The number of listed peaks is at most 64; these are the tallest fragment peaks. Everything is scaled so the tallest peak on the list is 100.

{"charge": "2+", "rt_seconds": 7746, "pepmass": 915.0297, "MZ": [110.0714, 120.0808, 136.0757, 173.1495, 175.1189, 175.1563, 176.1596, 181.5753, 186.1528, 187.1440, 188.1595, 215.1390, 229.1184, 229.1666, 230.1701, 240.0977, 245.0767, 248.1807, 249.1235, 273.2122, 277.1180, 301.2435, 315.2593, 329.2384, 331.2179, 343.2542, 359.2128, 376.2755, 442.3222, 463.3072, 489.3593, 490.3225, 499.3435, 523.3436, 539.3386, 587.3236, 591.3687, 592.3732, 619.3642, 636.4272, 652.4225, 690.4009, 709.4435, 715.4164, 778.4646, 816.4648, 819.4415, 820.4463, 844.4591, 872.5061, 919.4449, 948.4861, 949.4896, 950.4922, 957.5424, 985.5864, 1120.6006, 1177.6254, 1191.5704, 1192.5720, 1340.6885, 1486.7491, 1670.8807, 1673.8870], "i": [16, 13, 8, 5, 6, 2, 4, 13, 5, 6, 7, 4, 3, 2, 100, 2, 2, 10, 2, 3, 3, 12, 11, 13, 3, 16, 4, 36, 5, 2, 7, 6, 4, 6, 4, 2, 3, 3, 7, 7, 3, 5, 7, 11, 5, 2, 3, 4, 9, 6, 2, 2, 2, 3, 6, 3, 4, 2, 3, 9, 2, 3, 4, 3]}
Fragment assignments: y1 at 376.28, y2 at 489.36, y3 at 652.42, y4 at 709.44, y5 at 872.51, y6 at 985.59, b1 at 329.24, b2 at 442.32, b3 at 499.34, b5 at 715.42, b6 at 844.46, b7 at 957.54, b8 at 1120.60, b9 at 1177.63, b10 at 1340.69, a1 at 301.24, a6 at 816.46, immonium Y at 136.08, intact tag at 230.17
Leading candidate: [+229.1629]-VLGTDELYGYLK[+229.1629]
Confidence: 99%
Mods: a TMT 6/10/11-plex tag on the N-terminus and a TMT 6/10/11-plex tag on K12; Molecular formula: C80[13C]8H139N15[15N]2O24; Precursor error: +3.3 ppm; Share of listed intensity explained: 51%; Cleavages seen: 10 of 11; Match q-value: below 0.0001; Precursor neutral mass: 1828.045 Da; Order taken from the database: T4-D5
Further peaks fit a co-eluting peptide: [+229.1629]-LFEAEEQDLFK[+229.1629]/2 at m/z 914.00, with b2 at 490.32, y2 at 523.34, b3 at 619.36, y3 at 636.43, b4 at 690.40, b5 at 819.44, b6 at 948.49, b8 at 1191.57

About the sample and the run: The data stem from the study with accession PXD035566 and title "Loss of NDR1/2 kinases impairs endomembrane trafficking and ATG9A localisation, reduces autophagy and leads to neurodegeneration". Organism of origin: Mus musculus. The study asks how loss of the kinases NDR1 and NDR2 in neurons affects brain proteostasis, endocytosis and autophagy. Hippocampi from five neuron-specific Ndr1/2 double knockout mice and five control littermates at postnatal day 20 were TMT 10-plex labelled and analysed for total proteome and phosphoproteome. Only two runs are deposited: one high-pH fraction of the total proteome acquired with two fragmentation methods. The sample: strain: C57BL/6J background; material: hippocampus; time: postnatal day 20; extract: total proteome (phospho-enrichment flow-through), high-pH reversed-phase fraction; tmt mix: 5 control and 5 Ndr1/2 double knockout hippocampi; fraction: high-pH fraction 4. Enzyme: trypsin. Peptides were fragmented with HCD and the spectra were recorded on Orbitrap Eclipse.